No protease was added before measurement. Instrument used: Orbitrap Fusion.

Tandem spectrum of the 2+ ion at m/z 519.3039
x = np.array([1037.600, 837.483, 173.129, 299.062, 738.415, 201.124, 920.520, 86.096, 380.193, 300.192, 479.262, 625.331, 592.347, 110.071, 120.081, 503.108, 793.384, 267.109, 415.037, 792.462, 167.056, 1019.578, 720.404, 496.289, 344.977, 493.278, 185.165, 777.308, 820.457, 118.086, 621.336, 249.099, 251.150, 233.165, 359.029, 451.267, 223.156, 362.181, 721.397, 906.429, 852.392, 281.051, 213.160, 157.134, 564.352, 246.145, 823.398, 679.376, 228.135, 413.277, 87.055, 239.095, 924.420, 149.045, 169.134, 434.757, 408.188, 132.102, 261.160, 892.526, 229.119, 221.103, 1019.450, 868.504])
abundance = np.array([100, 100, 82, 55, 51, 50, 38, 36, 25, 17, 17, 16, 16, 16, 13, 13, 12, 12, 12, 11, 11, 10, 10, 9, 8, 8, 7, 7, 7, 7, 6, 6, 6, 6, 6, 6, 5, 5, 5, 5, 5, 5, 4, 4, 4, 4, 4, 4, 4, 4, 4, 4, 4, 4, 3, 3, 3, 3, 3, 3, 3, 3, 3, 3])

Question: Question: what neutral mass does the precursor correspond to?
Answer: Using (m/z − 1.00728) × 2, the mass is 1036.593 Da.

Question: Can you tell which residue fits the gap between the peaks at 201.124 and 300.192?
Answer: The peaks are 99.068 apart, matching valine (V) with residue mass 99.068.

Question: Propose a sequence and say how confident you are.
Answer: SLVIEHIQV, 99%

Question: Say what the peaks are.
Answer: 86.096 imm. L/I, 110.071 imm. H, 118.086 y1, 173.129 a2, 185.165 internal-LV-CO, 201.124 b2, 213.160 internal-LV, 223.156 internal-HI-CO, 228.135 y2-H2O, 229.119 y2-NH3, 246.145 y2, 249.099 internal-EH-H2O, 251.150 internal-HI, 267.109 internal-EH, 300.192 b3, 362.181 internal-IEH-H2O, 380.193 internal-IEH, 413.277 b4, 479.262 y4-NH3, 493.278 internal-IEHI, 496.289 y4, 625.331 y5, 679.376 b6, 720.404 y6-H2O, 738.415 y6, 792.462 b7, 820.457 y7-NH3, 837.483 y7, 892.526 a8, 920.520 b8, 1037.600 precursor

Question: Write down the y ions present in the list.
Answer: y1, y2, y4, y5, y6 and y7.